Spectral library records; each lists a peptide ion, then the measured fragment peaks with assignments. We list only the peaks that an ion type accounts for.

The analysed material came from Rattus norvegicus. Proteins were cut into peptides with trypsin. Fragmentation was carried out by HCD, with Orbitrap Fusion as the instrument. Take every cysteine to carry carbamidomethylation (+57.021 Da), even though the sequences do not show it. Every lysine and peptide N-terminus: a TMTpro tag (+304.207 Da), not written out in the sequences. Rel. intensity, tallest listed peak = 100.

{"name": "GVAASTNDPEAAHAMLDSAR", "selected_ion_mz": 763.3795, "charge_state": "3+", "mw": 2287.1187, "mz": [158.092, 175.119, 181.108, 199.108, 209.103, 227.103, 230.077, 246.156, 280.140, 298.140, 305.214, 331.125, 333.188, 342.130, 362.236, 369.177, 418.157, 433.309, 448.215, 450.721, 461.304, 506.236, 521.758, 532.341, 561.299, 575.384, 577.274, 603.378, 625.800, 634.806, 672.399, 690.410, 692.339, 773.447, 791.458, 798.900, 900.435, 905.501, 971.472, 1020.527, 1042.509, 1171.550, 1268.605, 1388.695], "intensity": [6.8, 29.6, 10.3, 19.7, 28.2, 39.2, 6.4, 6.7, 16.8, 37.4, 11.8, 10.5, 100.0, 6.3, 18.6, 13.7, 9.9, 12.7, 16.1, 39.2, 62.3, 11.0, 11.9, 81.3, 20.7, 10.0, 14.1, 79.4, 5.7, 51.4, 16.7, 41.7, 51.4, 11.7, 14.4, 6.2, 73.4, 14.4, 41.8, 72.0, 41.5, 16.2, 61.9, 8.3], "assignment": ["y1-NH3", "y1", "AH-CO internal", "PE-CO internal", "AH internal", "PE internal", "ND internal", "y2", "AAH internal", "PEA internal", "whole tag", "TND internal", "y3", "DPE internal", "b1", "PEAA internal", "STND internal", "a2", "y4", "y8^2", "b2", "PEAAH internal", "y10^2", "b3", "y5", "a4", "y11-H2O^2", "b4", "y12-H2O^2", "y12^2", "b5-H2O", "b5", "y6", "b6-H2O", "b6", "b14^2", "y8", "b7", "y9", "b8", "y10", "y11", "y12", "b12"]}
Probability: 99%

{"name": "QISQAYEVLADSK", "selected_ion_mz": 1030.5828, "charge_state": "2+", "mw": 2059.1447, "mz": [136.076, 287.135, 305.215, 405.278, 433.273, 451.320, 518.362, 538.352, 546.357, 605.396, 633.389, 653.379, 724.416, 733.452, 743.436, 761.448, 804.491, 815.457, 832.485, 837.500, 936.568, 967.553, 995.546, 1065.610, 1124.590, 1223.658, 1228.673, 1299.709, 1336.741, 1407.782, 1514.804, 1522.809, 1627.883], "intensity": [7.4, 4.5, 45.0, 23.0, 100.0, 57.0, 10.9, 91.5, 50.1, 4.5, 23.5, 30.0, 35.9, 6.4, 12.4, 29.8, 7.9, 5.6, 48.0, 26.2, 19.9, 8.3, 22.2, 19.2, 51.0, 35.3, 13.4, 15.7, 14.0, 6.7, 8.0, 14.7, 6.7], "assignment": ["immonium Y", "SQA internal", "whole tag", "a1", "b1", "y1", "a2", "y2", "b2", "a3", "b3", "y3", "y4", "a4", "b4-H2O", "b4", "a5", "b5-NH3", "b5", "y5", "y6", "a6", "b6", "y7", "b7", "b8", "y8", "y9", "b9", "b10", "y11", "b11", "y12"]}
Probability: 99%